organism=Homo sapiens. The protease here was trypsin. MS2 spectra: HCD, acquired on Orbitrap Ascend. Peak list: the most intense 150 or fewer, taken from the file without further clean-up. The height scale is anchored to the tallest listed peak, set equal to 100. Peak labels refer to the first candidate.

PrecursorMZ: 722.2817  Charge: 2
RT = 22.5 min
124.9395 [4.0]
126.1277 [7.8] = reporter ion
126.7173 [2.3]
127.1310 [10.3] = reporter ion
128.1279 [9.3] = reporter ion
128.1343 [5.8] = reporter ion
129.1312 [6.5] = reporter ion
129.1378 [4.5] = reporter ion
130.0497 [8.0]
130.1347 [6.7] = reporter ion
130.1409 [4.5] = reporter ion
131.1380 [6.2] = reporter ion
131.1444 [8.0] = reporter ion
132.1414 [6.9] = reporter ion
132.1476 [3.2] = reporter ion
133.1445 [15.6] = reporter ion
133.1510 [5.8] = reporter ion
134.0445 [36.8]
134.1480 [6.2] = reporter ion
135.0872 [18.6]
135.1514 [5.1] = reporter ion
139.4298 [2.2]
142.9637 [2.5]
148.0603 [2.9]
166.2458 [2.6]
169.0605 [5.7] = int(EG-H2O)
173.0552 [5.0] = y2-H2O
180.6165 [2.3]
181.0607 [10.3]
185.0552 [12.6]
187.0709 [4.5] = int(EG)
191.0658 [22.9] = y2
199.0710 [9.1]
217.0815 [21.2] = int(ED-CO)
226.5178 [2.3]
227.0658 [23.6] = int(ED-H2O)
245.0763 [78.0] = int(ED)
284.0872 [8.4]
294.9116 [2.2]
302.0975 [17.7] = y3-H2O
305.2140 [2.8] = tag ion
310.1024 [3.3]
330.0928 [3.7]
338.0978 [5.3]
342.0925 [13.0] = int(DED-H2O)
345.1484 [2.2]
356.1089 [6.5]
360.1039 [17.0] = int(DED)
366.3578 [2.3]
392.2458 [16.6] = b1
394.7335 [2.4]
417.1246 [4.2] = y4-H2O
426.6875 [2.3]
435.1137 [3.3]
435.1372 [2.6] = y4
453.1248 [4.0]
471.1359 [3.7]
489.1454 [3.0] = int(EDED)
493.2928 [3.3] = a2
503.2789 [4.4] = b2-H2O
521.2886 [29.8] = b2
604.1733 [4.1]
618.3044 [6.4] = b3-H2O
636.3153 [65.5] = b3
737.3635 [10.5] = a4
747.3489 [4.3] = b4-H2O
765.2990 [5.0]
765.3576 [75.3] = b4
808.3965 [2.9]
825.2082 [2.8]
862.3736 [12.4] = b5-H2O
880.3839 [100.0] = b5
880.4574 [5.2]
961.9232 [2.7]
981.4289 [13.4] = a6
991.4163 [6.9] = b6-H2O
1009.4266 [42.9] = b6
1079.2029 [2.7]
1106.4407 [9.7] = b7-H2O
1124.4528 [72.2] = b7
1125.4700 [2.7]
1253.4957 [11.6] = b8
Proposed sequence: [+304.2071]-SEDEDEDEGD 99%
Modified residues: a TMTpro tag on the N-terminus
Elemental formula: C49[13C]7H83N11[15N]2O31
Theoretical neutral mass: 1442.5493 Da
Mass error: -0.3 ppm
Protein: Iroquois-class homeodomain protein IRX-2 (IRX2, Q9BZI1)
Protein's organism: Homo sapiens
Specificity: one end was not made by the enzyme